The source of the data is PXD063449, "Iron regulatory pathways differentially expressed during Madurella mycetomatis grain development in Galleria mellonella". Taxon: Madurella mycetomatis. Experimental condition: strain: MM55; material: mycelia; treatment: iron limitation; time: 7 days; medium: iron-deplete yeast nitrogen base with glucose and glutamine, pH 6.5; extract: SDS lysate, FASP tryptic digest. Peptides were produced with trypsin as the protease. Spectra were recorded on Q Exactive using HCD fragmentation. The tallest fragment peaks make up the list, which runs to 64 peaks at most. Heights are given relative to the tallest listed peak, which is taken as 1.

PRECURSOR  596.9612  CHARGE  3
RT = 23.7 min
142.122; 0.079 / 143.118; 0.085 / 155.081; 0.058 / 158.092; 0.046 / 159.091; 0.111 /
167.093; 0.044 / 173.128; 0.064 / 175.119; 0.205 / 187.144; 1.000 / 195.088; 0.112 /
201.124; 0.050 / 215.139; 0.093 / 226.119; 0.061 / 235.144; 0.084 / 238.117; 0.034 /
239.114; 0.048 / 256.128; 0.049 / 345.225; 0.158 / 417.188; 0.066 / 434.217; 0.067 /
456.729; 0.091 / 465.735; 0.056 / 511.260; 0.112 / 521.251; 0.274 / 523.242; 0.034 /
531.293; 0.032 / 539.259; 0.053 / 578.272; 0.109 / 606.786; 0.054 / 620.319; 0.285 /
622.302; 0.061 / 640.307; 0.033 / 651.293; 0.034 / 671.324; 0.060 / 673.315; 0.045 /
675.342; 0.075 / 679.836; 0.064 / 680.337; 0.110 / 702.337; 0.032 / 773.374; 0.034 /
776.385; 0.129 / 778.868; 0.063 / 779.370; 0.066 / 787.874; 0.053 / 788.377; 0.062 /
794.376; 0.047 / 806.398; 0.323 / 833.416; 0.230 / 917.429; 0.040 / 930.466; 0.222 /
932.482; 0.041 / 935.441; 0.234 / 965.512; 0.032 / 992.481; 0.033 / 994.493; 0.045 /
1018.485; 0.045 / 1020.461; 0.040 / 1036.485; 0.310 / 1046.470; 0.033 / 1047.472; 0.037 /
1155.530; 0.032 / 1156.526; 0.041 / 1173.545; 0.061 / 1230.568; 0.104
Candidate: TITDKGHTEWVSC[Carbamidomethyl]VR
How sure: confident
Close rivals: -
Formula: C76H121N23O25S
Calculated monoisotopic mass: 1787.8625 Da
Cleavages seen: 11 of 14
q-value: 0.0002
Species: Madurella mycetomatis
Specificity: one end was not made by the enzyme
Order not fixed by the main ion series: T1-I2, T3-D4, C13-V14
Assigned peaks: 158.092 y1-NH3, 159.091 imm. W, 167.093 int. GH-CO, 175.119 y1, 187.144 a2, 195.088 int. GH, 215.139 b2, 239.114 int. HT, 417.188 y3-NH3, 434.217 y3, 521.251 y4, 578.272 y9-H2O++, 606.786 y10-H2O++, 620.319 y5, 671.324 y11-NH3++, 679.836 y11++, 778.868 y13-H2O++, 779.370 y13-H2O++ isotope, 787.874 y13++, 788.377 y13++ isotope, 806.398 y6, 917.429 y7-H2O, 935.441 y7, 1018.485 y8-H2O, 1036.485 y8, 1155.530 y9-H2O, 1156.526 y9-NH3, 1173.545 y9, 1230.568 y10